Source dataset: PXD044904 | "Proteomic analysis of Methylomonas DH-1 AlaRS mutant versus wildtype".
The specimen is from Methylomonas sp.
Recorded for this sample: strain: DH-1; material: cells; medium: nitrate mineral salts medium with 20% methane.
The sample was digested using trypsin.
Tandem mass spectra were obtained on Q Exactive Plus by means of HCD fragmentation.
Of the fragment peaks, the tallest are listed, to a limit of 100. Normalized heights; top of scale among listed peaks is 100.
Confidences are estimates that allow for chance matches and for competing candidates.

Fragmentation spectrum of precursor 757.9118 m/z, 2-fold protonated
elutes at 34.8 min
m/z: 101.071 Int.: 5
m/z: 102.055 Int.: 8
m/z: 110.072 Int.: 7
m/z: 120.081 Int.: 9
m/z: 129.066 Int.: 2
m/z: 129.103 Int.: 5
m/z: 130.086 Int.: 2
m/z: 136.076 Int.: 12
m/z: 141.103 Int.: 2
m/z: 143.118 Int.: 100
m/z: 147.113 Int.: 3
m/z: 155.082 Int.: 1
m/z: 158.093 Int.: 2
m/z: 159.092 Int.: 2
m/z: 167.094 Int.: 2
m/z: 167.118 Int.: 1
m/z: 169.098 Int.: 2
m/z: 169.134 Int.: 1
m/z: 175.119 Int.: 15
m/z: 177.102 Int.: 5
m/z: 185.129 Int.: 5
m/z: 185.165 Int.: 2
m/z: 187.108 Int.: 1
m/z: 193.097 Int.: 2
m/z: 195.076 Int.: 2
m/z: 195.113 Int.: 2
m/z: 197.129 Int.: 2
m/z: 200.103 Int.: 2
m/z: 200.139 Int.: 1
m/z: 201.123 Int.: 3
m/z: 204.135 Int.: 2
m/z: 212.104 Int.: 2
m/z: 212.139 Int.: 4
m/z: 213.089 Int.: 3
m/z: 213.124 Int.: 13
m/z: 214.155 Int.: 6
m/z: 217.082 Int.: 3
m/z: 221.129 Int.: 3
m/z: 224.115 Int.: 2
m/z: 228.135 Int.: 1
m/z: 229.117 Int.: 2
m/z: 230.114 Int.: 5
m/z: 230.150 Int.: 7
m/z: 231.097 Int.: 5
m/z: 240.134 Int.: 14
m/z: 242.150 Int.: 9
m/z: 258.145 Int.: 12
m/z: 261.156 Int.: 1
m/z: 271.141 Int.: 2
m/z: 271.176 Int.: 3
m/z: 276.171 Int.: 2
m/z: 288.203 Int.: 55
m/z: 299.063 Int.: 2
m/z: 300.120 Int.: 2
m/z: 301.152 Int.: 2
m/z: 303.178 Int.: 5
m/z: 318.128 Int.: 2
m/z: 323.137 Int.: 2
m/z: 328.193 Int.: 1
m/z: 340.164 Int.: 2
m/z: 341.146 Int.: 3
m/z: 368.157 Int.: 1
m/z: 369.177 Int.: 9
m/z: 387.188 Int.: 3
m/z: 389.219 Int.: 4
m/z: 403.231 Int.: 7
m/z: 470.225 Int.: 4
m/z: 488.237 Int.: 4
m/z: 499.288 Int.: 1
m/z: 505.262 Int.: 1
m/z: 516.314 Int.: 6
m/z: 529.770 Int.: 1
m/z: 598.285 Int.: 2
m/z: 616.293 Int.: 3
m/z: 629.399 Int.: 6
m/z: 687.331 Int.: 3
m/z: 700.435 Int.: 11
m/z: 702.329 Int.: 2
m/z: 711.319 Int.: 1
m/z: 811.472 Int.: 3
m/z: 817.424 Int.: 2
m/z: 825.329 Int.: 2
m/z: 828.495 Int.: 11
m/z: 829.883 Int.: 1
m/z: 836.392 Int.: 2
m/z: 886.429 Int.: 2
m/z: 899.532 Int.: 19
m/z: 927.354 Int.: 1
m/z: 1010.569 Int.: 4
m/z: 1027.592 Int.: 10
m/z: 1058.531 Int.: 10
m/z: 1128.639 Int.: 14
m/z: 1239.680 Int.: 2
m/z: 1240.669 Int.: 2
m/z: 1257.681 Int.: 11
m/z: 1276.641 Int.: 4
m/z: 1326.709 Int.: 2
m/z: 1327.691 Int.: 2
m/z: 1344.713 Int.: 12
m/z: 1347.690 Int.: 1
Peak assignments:
a1+: 143.118
y2+: 288.203
y8+: 899.532
y1+: 175.119
b2-H2O+: 240.134
y10+: 1128.639
y12+: 1344.713
b2+: 258.145
y11+: 1257.681
y7+: 828.495
y6+: 700.435
y9+: 1027.592
b3-H2O+: 369.177
immonium E: 102.055
a2+: 230.150
y3+: 403.231
y5+: 629.399
y4+: 516.314
internal ET: 231.097
internal AI: 185.129
immonium Q: 101.071
internal TQ: 230.114
b4-H2O+: 470.225
b4+: 488.237
y9-NH3+: 1010.569
b3+: 387.188
internal LD-CO: 201.123
y7-NH3+: 811.472
internal SE: 217.082
internal ET-H2O: 213.089
b6+: 687.331
b5+: 616.293
y2-NH3+: 271.176
internal QA: 200.103
internal SET: 318.128
y12-NH3+: 1327.691
y1-NH3+: 158.093
y11-H2O+: 1239.680
internal LD: 229.117
b5-H2O+: 598.285
b8+: 886.429
y12-H2O+: 1326.709
internal TQ-H2O: 212.104
internal TQA: 301.152
internal AQA: 271.141
internal SET-H2O: 300.120
y4-NH3+: 499.288
Match: (+57.02)-LSETQAQAILDLR (confidence 0.85)
Modifications: carbamidomethylation on the N-terminus
Elemental formula: C64H111N19O23
Precursor error: -0.6 ppm
Intensity explained: 71%
Bond coverage: 12 of 12
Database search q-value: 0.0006